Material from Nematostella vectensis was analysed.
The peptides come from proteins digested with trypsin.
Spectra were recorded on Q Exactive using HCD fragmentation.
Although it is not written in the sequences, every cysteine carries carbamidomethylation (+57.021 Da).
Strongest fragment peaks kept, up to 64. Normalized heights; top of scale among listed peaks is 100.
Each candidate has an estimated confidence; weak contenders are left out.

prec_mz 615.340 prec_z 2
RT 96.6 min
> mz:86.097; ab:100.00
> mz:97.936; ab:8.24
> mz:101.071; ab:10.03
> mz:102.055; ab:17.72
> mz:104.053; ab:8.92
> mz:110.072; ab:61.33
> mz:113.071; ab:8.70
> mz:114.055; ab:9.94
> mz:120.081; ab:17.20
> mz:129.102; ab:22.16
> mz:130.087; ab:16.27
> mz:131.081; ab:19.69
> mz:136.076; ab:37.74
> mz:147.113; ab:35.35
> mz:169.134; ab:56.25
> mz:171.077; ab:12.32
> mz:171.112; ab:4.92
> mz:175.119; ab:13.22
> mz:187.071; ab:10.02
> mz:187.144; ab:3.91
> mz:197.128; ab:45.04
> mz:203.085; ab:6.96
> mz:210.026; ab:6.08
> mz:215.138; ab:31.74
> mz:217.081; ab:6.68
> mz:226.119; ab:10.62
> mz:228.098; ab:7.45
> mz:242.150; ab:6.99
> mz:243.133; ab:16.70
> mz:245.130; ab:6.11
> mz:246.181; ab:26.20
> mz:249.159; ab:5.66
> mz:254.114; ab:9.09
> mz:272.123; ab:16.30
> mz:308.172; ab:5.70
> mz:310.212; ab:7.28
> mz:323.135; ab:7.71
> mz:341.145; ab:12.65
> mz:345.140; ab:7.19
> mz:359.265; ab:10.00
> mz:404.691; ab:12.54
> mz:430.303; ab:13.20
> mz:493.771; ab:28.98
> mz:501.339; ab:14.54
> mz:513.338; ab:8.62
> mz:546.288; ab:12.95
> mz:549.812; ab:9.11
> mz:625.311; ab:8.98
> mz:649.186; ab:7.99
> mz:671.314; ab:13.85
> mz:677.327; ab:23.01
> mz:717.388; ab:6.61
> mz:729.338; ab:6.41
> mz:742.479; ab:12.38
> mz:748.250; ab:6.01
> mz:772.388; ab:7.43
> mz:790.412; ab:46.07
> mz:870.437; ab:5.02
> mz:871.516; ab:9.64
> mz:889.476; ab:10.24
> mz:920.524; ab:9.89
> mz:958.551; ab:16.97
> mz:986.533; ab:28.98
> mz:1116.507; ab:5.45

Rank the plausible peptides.
[Acetyl]-AGTSEQIAAIVK
Estimated probability: 0.99

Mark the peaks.
86.097 = immonium L/I; 101.071 = immonium Q; 102.055 = immonium E; 114.055 = b1; 129.102 = y1-18; 130.087 = y1-17; 147.113 = y1; 171.077 = b2; 246.181 = y2; 254.114 = b3-18; 272.123 = b3; 341.145 = b4-18; 345.140 = internal SEQ; 359.265 = y3; 430.303 = y4; 501.339 = y5; 549.812 = y11-18^2+; 729.338 = b7; 742.479 = y7; 871.516 = y8; 958.551 = y9